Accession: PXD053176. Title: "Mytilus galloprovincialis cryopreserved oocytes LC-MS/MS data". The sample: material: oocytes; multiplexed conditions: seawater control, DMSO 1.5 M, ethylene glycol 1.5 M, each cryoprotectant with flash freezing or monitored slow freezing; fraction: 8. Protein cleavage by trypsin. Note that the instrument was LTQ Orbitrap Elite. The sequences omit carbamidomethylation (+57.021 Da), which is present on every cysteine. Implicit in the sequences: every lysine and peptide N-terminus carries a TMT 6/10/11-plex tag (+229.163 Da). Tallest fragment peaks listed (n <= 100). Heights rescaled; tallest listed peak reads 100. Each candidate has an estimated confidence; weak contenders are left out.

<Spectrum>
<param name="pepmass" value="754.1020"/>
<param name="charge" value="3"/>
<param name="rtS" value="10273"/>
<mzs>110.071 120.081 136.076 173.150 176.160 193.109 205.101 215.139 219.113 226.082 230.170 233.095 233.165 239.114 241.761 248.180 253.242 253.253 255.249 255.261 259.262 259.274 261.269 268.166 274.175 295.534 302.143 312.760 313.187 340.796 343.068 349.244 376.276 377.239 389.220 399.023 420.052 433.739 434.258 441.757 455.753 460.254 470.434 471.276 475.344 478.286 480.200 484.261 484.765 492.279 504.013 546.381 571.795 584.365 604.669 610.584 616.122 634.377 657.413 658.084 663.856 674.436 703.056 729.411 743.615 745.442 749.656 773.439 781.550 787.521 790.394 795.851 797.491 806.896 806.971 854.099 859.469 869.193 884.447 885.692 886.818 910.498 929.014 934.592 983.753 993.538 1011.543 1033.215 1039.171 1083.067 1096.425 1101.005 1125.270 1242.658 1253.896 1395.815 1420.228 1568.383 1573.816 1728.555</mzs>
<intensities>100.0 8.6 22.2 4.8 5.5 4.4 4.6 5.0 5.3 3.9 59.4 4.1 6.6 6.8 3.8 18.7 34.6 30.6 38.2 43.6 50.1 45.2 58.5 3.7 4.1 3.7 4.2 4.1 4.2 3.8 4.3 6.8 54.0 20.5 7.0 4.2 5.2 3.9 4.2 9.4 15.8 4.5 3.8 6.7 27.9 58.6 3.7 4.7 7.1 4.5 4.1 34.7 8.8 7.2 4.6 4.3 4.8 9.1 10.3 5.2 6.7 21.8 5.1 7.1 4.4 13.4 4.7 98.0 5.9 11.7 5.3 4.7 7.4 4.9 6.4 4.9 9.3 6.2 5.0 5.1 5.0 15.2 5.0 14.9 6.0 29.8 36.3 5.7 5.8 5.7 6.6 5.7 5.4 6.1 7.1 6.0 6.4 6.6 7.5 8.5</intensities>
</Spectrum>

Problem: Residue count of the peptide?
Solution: Residue count: 16.

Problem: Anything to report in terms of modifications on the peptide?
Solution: No, none.

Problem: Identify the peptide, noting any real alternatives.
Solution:
1) FTPPTHTMLAFLQAVK, 0.99

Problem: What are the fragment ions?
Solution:
ion	m/z
imm(H)	110.071
b5	773.439
tag ion	230.170
b2	478.286
y1	376.276
b7	1011.543
y3	546.381
b7-H2O	993.538
y2	475.344
y4	674.436
b1	377.239
b6++	455.753
b6	910.498
y6	934.592
a5	745.442
y5	787.521
y4-NH3	657.413
b8++	571.795
imm(F)	120.081
int FLQ	389.220
int TH	239.114
a1	349.244
b10++	663.856
int AF	219.113
int TM-CO	205.101
int AFLQ	460.254
int LQA	313.187
int TM	233.095

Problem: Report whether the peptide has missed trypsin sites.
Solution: No.

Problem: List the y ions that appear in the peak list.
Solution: y1, y2, y3, y4, y5 and y6.

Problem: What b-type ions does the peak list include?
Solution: b1, b2, b5, b6, b7, b8 and b10.

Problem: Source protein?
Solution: Alanine--glyoxylate aminotransferase (MGAL_10B063802, A0A8B6CXJ2), residues 288 to 303.